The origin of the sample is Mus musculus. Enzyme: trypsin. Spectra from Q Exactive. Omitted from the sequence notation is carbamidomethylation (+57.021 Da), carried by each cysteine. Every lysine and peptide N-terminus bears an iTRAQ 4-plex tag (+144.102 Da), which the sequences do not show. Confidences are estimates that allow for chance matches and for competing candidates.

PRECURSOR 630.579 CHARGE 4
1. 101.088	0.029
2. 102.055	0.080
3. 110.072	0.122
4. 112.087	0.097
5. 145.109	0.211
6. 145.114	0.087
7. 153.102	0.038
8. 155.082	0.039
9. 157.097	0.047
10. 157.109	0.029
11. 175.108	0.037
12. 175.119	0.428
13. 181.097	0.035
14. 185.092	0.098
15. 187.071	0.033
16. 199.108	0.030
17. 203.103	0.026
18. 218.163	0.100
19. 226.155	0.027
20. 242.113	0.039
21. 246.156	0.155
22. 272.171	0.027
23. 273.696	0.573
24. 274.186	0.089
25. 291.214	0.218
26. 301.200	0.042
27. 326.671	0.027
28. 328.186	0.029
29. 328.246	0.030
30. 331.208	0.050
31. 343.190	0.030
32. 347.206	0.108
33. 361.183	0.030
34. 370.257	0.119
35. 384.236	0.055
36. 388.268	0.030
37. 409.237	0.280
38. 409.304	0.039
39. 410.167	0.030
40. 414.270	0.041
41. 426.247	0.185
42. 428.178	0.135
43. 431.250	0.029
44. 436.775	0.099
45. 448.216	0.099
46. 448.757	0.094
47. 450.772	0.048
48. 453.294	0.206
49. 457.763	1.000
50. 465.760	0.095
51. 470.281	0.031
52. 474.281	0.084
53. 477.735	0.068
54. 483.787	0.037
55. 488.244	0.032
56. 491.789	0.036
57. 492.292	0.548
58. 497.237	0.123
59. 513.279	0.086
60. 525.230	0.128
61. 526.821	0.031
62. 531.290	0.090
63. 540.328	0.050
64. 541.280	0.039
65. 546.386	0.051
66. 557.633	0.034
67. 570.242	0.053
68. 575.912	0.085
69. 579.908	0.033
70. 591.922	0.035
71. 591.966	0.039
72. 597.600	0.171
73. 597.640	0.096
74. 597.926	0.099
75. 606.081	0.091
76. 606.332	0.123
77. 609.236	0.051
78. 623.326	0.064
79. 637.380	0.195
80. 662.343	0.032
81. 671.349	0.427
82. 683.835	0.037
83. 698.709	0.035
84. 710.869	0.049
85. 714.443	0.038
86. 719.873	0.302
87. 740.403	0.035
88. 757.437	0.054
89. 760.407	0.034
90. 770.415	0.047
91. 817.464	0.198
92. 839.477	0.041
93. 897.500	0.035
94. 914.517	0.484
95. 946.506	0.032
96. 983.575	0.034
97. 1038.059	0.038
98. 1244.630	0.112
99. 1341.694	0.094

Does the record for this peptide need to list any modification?
Affirmative: phosphorylation on T7.

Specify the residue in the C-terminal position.
Residue: arginine (R).

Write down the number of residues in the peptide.
Residue count: 20.

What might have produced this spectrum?
TTPSPKT[+79.9663]PPGSGEPPKSGER (prob. 98%)

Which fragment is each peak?
y1 175.119
y3 361.183
y3++ 181.097
y4 448.216
y6 817.464
y6++ 409.237
y7 914.517
y7++ 457.763
y11 1244.630
y12 1341.694
y12++ 671.349
y13++ 719.873
b1 246.156
b2 347.206
b4 531.290
b6++ 450.772
b7++ 541.280
y1-H2O 157.109
y7-NH3 897.500
y7-H2O++ 448.757
y12-H2O++ 662.343
y13-H2O++ 710.869
y18-H3PO4++ 1038.059
b3-H2O 426.247
b4-H2O 513.279
b7-H3PO4 983.575
b7-H3PO4++ 492.292
a1 218.163
precursor-H3PO4++++ 606.081
int(PG) 155.082
int(PS-CO) 157.097
int(PS) 185.092
int(GE) 187.071
int(TP) 199.108
int(PGS) 242.113
int(PK) 370.257
int(PGSGE) 428.178
int(PPGSGE) 525.230
int(PPKSGE) 740.403
immonium E 102.055
immonium R-NH3 112.087
intact tag 145.109
precursor-H3PO4++++ M+1 606.332

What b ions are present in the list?
b1, b2, b4, b6 and b7.